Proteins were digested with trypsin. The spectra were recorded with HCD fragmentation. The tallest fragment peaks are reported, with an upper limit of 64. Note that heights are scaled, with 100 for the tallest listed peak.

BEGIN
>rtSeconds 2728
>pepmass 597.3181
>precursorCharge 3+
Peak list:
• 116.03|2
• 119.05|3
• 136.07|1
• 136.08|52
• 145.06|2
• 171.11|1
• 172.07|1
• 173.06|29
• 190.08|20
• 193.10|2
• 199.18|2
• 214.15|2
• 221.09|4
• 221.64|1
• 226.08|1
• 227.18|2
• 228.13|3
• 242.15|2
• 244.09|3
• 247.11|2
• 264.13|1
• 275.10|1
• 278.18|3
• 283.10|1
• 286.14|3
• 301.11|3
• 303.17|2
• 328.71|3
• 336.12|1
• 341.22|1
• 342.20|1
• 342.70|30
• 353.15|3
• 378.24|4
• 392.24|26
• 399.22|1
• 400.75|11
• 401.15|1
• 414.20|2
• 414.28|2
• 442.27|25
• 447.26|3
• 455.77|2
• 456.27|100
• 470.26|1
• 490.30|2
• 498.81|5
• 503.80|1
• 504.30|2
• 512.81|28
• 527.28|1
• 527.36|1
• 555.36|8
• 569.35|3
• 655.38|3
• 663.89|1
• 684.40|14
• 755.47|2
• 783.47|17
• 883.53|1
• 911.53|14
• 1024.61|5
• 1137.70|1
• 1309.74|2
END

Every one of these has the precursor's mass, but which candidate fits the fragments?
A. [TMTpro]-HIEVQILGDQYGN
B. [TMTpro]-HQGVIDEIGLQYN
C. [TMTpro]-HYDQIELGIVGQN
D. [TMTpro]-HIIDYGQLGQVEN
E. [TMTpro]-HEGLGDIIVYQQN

Answer: A

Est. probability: 99%
Marked peaks: y(1)-NH3 116.03 | imm(Y) 136.08 | int LG 171.11 | y(2)-H2O 172.07 | y(2)-NH3 173.06 | y(2) 190.08 | int YG-CO 193.10 | int IL-CO 199.18 | int QI-CO 214.15 | int YG 221.09 | b(1)(2+) 221.64 | int IL 227.18 | int VQ 228.13 | int QI 242.15 | int DQ 244.09 | b(2)(2+) 278.18 | int LGD 286.14 | int GDQ 301.11 | y(3)-NH3 336.12 | int VQI 341.22 | int IEV 342.20 | b(3)(2+) 342.70 | y(3) 353.15 | b(4)(2+) 392.24 | int ILGD 399.22 | int LGDQ 414.20 | a(1) 414.28 | b(1) 442.27 | b(5)-H2O(2+) 447.26 | b(5)(2+) 456.27 | int IEVQ 470.26 | b(6)-H2O(2+) 503.80 | b(6)-NH3(2+) 504.30 | b(6)(2+) 512.81 | a(2) 527.36 | b(2) 555.36 | b(7)(2+) 569.35 | b(9)(2+) 655.38 | b(3) 684.40 | a(4) 755.47 | b(4) 783.47 | a(5) 883.53 | b(5) 911.53 | b(6) 1024.61 | b(7) 1137.70 | b(9) 1309.74